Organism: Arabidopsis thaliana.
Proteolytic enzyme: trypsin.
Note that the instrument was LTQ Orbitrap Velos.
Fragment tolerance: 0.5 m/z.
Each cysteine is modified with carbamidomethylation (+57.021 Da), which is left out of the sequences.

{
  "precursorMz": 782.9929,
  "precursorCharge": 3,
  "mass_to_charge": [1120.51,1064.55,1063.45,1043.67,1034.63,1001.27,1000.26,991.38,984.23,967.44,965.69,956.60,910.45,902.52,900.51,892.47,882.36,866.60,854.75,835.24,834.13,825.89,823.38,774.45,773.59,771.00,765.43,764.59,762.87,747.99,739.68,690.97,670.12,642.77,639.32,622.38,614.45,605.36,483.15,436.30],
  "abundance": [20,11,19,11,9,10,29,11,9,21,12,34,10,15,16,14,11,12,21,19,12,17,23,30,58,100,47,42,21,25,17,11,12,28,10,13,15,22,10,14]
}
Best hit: (fo)-HGSGSGQSSSYGPYGSGSGWSSSR
Reliability: 25%
Alternative assignments: HGS(fo)GSGQSSSYGPYGSGSGWSSSR (prob. 20%); HGSGS(fo)GQSSSYGPYGSGSGWSSSR (prob. 15%); HGSGSGQS(fo)SSYGPYGSGSGWSSSR (prob. 5%); none of these (prob. 35%)
Explained peaks under the best match: {"y4": 436.30, "y5 +W": 622.38, "y8 +GSG": 823.38, "y9 +S": 910.45, "y10 +G": 967.44, "y12++ +PY": 614.45, "y13++ +G": 642.77, "b7": 639.32, "b10 +SSS": 900.51, "b11 +Y": 1063.45, "b12 +G": 1120.51, "b14++ +PY": 690.97, "b16++ +GS": 762.87, "b18++ +GS": 835.24, "b20++ +GW": 956.60, "b21++ +S": 1000.26, "b22++ +S": 1043.67, "y9-H2O": 892.47, "b10-H2O": 882.36, "b18-H2O++": 825.89, "b22-H2O++": 1034.63, "y5-NH3 or y12-H2O++": 605.36, "b11 isotope": 1064.55}